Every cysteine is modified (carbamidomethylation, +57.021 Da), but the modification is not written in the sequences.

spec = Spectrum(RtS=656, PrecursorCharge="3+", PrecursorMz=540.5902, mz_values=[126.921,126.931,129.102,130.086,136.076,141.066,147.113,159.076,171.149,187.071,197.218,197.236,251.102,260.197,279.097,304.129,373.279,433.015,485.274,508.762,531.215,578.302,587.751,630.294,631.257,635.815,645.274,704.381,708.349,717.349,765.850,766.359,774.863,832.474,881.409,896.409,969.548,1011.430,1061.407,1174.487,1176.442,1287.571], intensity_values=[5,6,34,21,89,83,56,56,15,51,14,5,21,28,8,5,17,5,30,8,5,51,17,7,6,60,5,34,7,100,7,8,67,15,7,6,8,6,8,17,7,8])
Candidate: ADYDGEHKSEDIIK, 0.99
Modifications: none | Molecular formula: C69H106N18O27 | Intensity explained: 74% | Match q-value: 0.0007 | Order not shown by the fragments: G5-E6, S9-D11
Peak assignments:
- 129.10: y1-H2O
- 130.09: y1-NH3
- 136.08: immonium Y
- 147.11: y1
- 159.08: a2
- 187.07: b2
- 251.10: internal DY-CO
- 260.20: y2
- 279.10: internal DY
- 373.28: y3
- 485.27: y8++
- 578.30: y10++
- 635.82: y11++
- 704.38: y6
- 708.35: y12-H2O++
- 717.35: y12++
- 765.85: y13-H2O++
- 774.86: y13++
- 832.47: y7

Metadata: Digestion was done with trypsin. Peptides were fragmented with HCD.